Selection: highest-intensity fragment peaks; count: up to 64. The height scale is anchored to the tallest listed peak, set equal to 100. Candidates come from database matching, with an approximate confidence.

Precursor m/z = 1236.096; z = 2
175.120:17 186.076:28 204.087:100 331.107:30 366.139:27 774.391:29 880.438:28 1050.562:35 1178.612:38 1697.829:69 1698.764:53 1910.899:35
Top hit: SC(cam)TVLNVEGDAFGAGLLQSYVDR, probability 0.90
Mods: carbamidomethylation on C2 | Molecular formula: C106H167N29O37S | Theoretical neutral mass: 2470.1798 Da | Backbone bonds with an ion: 6 of 22 | Protein match: Neutral amino acid transporter B(0) (Slc1a5, P51912) | Residues: 478-500 | Precursor neutral mass: 2470.177 Da | Order not shown by the fragments: S1-L5, N6-V7, E8-F12, G13-A14, G15-L16, L17-D22
Peak identities: y16 1697.829 | y11 1178.612 | y18 1910.899 | y9 1050.562 | b3-H2O 331.107 | b7 774.391 | y7 880.438 | y1 175.120

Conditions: Sample origin: Mus musculus. Sample conditions: strain: GAN-KP gastric cancer cells; material: extracellular vesicles from conditioned medium. Protease used: trypsin. Spectra were acquired on Q Exactive.